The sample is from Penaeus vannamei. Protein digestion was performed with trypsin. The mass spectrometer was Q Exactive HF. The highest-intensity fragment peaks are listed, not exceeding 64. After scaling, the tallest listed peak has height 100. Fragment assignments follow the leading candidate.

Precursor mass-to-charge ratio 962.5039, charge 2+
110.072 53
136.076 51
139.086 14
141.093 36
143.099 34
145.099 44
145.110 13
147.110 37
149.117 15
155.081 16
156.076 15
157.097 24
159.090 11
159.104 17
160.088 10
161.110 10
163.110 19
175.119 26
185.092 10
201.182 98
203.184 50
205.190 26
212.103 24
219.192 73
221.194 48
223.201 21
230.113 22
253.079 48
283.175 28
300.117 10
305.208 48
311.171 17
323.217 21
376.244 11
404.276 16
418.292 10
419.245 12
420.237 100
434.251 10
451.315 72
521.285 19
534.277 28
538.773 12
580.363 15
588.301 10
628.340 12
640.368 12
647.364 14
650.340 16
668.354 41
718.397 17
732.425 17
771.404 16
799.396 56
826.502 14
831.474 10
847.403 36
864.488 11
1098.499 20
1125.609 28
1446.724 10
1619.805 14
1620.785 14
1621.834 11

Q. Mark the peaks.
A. {"y1+": 451.315, "y2+": 580.363, "y4+": 826.502, "y7+": 1125.609, "b1+": 420.237, "b2+": 521.285, "b3+": 668.354, "b4+": 799.396, "b7+": 1098.499, "b3-H2O+": 650.340, "a3+": 640.368, "a4+": 771.404, "PSD internal": 300.117}

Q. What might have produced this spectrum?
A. [+304.2054]-DTFMPSDFVEK[+304.2054] (confidence 0.99)

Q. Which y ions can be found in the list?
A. y1, y2, y4 and y7.

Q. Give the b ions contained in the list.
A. b1, b2, b3, b4 and b7.

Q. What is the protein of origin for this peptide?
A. Uncharacterized protein (C7M84_020205, A0A423SCK4), residues 201 to 211; the same sequence is also encoded elsewhere (other genes: 1).

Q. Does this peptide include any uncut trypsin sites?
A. There are none.